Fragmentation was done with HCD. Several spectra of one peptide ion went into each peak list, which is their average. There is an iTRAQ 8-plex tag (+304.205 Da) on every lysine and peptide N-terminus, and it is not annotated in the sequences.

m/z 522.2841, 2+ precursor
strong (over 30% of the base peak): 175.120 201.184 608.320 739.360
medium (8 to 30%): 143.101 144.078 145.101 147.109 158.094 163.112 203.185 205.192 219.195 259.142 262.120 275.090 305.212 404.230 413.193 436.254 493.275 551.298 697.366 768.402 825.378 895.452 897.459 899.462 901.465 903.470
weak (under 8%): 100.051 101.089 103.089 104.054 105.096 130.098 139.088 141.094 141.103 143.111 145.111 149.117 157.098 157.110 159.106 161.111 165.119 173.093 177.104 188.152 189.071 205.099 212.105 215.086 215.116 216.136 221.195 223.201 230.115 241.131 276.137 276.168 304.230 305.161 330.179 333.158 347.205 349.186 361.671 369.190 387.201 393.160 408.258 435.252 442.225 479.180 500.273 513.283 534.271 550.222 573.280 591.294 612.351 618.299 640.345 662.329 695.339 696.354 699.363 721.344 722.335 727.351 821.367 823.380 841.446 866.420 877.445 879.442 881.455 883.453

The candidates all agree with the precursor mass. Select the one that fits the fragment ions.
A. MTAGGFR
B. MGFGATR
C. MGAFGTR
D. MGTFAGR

Final answer: B, MGFGATR. b and y ion matches: 3 for A, 11 for B, 7 for C and 5 for D.

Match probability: 0.99
Ions assigned: 175.120 [y1+]; 608.320 [y6+]; 158.094 [y1-NH3+]; 259.142 [y2-NH3+]; 697.366 [b4+]; 436.254 [b1+]; 493.275 [b2+]; 404.230 [y4+]; 551.298 [y5+]; 768.402 [b5+]; 262.120 [int GFG]; 305.212 [cleaved tag]; 640.345 [b3+]; 387.201 [y4-NH3+]; 408.258 [a1+]; 330.179 [y3-NH3+]; 612.351 [a3+]; 591.294 [y6-NH3+]; 104.054 [imm(M)]; 276.168 [y2+]; 333.158 [int GFGA]; 230.115 [int GAT]; 513.283 [prec-H2O++]; 347.205 [y3+]; 276.137 [int FGA]; 534.271 [y5-NH3+]; 157.110 [y1-H2O+]; 212.105 [int GAT-H2O]